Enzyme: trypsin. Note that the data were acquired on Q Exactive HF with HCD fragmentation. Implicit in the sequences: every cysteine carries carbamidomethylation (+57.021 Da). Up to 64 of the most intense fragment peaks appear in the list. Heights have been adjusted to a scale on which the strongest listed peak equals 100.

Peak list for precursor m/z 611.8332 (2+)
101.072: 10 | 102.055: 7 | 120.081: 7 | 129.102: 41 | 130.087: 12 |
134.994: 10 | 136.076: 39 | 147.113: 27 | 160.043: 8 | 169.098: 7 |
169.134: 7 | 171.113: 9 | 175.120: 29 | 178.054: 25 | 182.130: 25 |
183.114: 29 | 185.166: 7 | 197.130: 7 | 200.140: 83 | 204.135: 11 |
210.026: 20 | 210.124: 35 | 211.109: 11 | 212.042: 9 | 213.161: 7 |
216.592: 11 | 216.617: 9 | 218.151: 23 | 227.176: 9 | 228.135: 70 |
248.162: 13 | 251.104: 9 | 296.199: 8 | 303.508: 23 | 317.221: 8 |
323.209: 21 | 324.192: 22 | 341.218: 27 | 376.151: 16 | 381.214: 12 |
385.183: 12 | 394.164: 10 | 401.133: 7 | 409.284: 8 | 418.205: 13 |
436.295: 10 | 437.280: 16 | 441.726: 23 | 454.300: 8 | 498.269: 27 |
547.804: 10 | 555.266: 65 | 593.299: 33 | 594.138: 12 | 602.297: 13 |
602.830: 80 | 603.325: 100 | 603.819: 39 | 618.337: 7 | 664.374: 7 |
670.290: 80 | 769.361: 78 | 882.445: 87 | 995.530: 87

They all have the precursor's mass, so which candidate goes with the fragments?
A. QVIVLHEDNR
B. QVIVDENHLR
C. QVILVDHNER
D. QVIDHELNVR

Answer: C, QVILVDHNER. b and y ions with a match: 9 for A, 8 for B, 14 for C and 9 for D.

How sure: 99%
Marked peaks: 101.072 is a1 | 102.055 is imm(E) | 175.120 is y1 | 185.166 is int(VI-CO) | 200.140 is a2 | 210.124 is b2-H2O | 211.109 is b2-NH3 | 213.161 is int(VI) | 227.176 is int(IL) | 228.135 is b2 | 323.209 is b3-H2O | 324.192 is b3-NH3 | 341.218 is b3 | 385.183 is y6++ | 418.205 is y3 | 436.295 is b4-H2O | 437.280 is b4-NH3 | 441.726 is y7++ | 454.300 is b4 | 498.269 is y8++ | 547.804 is y9++ | 555.266 is y4 | 602.830 is p-H2O++ | 670.290 is y5 | 769.361 is y6 | 882.445 is y7 | 995.530 is y8